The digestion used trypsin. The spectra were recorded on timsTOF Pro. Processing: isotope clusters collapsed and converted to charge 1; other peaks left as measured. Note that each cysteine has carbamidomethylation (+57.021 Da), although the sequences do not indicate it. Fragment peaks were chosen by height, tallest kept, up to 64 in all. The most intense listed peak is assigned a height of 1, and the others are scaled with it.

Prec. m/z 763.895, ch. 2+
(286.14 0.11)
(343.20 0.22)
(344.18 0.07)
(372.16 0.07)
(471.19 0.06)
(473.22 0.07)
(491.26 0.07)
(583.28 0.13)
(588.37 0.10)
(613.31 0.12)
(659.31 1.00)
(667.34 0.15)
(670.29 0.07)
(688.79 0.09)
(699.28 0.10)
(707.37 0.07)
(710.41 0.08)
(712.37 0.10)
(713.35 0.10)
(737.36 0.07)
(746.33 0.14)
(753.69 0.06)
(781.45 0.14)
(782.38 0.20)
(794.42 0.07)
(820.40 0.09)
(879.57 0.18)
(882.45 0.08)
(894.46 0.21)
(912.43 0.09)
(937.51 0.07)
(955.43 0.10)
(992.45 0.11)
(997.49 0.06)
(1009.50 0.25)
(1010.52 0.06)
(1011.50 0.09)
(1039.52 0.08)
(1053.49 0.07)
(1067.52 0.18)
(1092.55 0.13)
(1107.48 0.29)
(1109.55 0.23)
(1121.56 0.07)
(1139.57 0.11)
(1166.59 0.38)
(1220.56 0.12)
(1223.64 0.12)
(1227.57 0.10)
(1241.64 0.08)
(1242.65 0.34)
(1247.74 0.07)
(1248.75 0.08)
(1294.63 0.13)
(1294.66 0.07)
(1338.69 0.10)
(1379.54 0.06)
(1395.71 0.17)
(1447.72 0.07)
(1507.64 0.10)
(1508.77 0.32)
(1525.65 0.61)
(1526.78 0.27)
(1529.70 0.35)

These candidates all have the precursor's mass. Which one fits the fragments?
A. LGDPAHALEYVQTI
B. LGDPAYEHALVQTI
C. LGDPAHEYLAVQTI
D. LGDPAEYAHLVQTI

D = LGDPAEYAHLVQTI.

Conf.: 0.99
Peak assignments: 1166.59 (b11), 1526.78 (precursor), 343.20 (y3-H2O), 1067.52 (b10), 1395.71 (b13), 781.45 (y7), 746.33 (b7), 583.28 (b6), 1294.63 (b12), 1223.64 (y11-H2O), 286.14 (b3), 1338.69 (y12-H2O), 1241.64 (y11), 1039.52 (a10), 710.41 (y6), 372.16 (YAH internal), 344.18 (y3-NH3)